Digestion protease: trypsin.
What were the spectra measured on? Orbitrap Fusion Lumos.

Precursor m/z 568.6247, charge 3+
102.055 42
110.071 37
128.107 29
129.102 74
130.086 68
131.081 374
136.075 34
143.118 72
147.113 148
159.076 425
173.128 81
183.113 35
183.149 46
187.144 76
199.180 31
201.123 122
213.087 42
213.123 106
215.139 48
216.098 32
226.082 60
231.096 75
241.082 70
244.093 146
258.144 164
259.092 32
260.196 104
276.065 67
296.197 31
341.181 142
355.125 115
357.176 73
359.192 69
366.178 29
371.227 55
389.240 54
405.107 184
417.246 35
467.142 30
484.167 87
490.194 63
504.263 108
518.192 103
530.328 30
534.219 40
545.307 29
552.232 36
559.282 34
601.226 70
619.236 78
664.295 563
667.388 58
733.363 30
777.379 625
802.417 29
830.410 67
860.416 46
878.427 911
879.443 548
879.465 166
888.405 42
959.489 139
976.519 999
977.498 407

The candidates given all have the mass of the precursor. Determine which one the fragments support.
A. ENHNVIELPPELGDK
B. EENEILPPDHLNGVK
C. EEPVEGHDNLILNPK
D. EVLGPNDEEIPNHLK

Pick B, EENEILPPDHLNGVK. Match counts for b and y ions: 2 for A, 8 for B, 2 for C and 2 for D.

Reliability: 99%
Peak assignments: 147.113 (y1+); 417.246 (y4+); 530.328 (y5+); 667.388 (y6+); 879.465 (y8+); 976.519 (y9+); 545.307 (y10++); 259.092 (b2+); 129.102 (y1-H2O+); 130.086 (y1-NH3+); 959.489 (y9-NH3+); 241.082 (b2-H2O+); 355.125 (b3-H2O+); 484.167 (b4-H2O+); 102.055 (a1+); 231.096 (a2+); 357.176 (int(NEI)); 366.178 (int(DHL)); 110.071 (imm(H))